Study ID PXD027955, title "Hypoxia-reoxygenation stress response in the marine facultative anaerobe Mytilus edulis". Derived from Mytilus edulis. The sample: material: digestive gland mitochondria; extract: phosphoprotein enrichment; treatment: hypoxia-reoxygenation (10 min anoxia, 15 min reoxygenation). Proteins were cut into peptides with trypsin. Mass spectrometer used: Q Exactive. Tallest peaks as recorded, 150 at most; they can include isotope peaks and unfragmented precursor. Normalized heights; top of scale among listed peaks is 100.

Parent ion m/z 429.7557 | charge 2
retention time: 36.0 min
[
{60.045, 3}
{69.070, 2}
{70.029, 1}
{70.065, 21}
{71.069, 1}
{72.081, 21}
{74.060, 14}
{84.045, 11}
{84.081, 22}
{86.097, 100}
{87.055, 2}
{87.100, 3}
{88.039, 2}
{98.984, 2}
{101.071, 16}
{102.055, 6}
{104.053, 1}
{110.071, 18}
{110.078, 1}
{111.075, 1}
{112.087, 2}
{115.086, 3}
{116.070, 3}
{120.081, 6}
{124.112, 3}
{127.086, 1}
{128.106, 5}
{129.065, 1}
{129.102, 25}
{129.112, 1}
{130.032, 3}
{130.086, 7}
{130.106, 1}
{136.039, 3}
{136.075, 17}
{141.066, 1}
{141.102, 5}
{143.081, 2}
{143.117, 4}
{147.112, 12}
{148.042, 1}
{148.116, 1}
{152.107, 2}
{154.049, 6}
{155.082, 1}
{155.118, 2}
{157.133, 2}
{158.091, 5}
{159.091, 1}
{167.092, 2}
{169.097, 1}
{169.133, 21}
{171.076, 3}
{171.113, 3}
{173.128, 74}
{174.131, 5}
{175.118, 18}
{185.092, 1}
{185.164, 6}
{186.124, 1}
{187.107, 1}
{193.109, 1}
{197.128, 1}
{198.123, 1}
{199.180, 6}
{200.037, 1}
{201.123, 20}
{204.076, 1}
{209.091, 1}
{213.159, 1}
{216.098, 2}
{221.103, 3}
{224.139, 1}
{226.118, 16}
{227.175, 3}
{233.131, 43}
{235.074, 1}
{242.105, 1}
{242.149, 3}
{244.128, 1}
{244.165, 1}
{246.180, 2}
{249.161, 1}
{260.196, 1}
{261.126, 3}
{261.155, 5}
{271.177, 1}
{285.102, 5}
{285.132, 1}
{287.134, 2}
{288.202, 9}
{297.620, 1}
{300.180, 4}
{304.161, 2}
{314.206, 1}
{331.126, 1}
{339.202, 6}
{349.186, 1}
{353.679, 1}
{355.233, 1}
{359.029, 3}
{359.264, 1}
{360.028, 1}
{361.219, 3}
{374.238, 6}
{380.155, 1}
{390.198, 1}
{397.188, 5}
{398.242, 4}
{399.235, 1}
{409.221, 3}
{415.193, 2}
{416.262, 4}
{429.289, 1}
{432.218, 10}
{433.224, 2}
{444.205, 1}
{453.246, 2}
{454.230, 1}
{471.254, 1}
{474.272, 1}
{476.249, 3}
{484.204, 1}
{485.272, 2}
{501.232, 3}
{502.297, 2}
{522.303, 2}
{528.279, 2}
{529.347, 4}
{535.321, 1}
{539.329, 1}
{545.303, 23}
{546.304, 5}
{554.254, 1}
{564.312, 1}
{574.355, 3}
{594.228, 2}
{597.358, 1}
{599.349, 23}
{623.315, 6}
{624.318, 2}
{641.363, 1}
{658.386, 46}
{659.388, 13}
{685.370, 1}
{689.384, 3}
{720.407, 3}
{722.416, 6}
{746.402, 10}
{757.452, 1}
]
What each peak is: 175.118 -> y1, 304.161 -> y2, 432.218 -> y3, 545.303 -> y4, 658.386 -> y5, 757.452 -> y6, 201.123 -> b2, 314.206 -> b3, 158.091 -> y1-NH3, 287.134 -> y2-NH3, 415.193 -> y3-NH3, 528.279 -> y4-NH3, 641.363 -> y5-NH3, 74.060 -> a1, 173.128 -> a2, 185.164 -> VI-CO internal, 199.180 -> IL-CO internal, 213.159 -> VI internal, 227.175 -> IL internal, 242.149 -> LQ internal, 355.233 -> ILQ internal, 72.081 -> V immonium, 84.045 -> E-H2O immonium, 86.097 -> L/I immonium, 101.071 -> Q immonium, 102.055 -> E immonium, 112.087 -> R-NH3 immonium, 129.112 -> R immonium, 87.100 -> L/I immonium iso1, 174.131 -> a2 iso1, 433.224 -> y3 iso1, 546.304 -> y4 iso1, 659.388 -> y5 iso1
Leading candidate: TVILQER
Confidence: 98%
Mods: none
Calculated monoisotopic mass: 857.4971 Da
Error: -0.3 ppm
Neutral mass: 857.497 Da
Stretches of unproven order: none